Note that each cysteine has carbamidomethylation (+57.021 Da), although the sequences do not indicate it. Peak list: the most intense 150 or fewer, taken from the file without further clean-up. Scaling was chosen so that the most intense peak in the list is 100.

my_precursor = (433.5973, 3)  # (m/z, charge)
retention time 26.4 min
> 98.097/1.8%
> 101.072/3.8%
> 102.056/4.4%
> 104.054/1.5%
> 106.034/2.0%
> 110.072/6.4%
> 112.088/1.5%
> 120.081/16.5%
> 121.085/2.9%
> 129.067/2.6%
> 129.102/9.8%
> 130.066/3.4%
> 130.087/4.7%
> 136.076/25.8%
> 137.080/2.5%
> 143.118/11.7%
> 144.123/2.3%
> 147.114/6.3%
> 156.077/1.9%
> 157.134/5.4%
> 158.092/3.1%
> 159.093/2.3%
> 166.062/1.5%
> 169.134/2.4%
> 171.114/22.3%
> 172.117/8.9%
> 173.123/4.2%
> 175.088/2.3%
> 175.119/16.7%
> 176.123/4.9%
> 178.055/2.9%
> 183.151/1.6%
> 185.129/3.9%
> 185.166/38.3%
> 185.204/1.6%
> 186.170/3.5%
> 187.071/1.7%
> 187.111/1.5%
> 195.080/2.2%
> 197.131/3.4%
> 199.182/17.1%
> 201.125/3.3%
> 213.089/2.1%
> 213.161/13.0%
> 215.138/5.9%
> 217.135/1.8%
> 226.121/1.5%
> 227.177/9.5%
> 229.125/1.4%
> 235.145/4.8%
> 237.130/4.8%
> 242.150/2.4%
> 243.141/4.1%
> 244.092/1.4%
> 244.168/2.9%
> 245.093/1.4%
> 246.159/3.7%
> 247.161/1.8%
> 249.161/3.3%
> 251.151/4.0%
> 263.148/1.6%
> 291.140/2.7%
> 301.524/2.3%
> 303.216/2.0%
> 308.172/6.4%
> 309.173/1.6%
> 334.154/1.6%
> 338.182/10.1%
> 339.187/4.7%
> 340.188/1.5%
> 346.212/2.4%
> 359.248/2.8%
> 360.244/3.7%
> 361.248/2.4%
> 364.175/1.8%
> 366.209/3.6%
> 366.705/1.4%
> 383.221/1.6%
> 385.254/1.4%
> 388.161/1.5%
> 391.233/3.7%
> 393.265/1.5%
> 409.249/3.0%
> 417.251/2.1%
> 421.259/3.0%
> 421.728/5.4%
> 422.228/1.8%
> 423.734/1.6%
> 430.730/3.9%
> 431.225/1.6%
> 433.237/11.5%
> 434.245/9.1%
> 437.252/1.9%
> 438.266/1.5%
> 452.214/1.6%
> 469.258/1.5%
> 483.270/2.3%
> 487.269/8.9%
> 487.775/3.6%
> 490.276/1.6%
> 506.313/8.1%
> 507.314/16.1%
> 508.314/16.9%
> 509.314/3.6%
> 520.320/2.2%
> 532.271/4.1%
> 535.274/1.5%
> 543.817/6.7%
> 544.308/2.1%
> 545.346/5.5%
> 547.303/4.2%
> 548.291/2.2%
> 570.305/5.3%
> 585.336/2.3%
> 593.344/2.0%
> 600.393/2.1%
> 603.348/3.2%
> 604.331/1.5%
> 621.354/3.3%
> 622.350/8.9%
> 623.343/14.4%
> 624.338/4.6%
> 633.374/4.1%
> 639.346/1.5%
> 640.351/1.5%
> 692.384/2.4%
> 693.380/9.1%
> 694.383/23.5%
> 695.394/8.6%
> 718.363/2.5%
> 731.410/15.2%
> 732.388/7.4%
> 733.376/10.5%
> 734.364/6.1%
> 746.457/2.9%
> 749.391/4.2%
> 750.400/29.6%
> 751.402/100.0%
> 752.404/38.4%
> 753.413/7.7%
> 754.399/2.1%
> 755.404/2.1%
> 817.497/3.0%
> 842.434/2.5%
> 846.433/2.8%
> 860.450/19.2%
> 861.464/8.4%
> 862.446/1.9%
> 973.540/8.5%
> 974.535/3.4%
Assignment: unknown
Neutral mass: 1297.770 Da

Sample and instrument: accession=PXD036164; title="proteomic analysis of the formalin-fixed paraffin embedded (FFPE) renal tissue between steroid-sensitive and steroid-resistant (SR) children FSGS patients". organism=Homo sapiens. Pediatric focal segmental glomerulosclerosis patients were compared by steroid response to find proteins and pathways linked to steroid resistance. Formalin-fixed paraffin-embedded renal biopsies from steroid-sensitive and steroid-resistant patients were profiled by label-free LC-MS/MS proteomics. Experimental condition: material: kidney biopsy, formalin-fixed paraffin-embedded; clinical group: focal segmental glomerulosclerosis (children). Digestion protease: trypsin. Acquisition details: instrument Q Exactive HF, fragmentation HCD.